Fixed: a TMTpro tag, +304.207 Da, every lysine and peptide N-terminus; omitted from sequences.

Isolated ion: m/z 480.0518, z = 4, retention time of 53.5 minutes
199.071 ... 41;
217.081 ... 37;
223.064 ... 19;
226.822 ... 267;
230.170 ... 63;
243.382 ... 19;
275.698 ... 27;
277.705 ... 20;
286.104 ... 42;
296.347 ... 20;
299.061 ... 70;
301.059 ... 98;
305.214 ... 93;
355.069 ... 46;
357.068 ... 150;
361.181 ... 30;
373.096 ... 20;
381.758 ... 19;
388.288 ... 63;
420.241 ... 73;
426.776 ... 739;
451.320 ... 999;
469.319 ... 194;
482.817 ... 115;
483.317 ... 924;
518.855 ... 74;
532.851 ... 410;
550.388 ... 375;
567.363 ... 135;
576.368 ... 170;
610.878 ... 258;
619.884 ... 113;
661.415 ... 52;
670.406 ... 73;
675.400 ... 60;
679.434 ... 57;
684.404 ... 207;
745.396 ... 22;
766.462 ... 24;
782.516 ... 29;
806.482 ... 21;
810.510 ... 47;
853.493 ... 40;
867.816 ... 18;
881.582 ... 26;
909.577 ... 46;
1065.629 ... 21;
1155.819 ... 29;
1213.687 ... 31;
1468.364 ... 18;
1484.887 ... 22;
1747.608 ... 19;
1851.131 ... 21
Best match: DKLVSSEVK [confident]
Modifications: only the fixed ones
Chemical formula: C67[13C]21H152N14[15N]6O25
Observed mass: 1916.178 Da
Marked peaks:
internal-SE-H2O: 199.071
internal-SE: 217.081
y2++: 275.698
whole tag: 305.214
b1: 420.241
b2++: 426.776
y1: 451.320
b3++: 483.317
b4++: 532.851
y2: 550.388
b5-H2O++: 567.363
b5++: 576.368
b6-H2O++: 610.878
b6++: 619.884
y3-H2O: 661.415
b7-H2O++: 675.400
y3: 679.434
b7++: 684.404
y4: 766.462
y5: 853.493

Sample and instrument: Cleaved with trypsin. Data were collected on Orbitrap Fusion Lumos.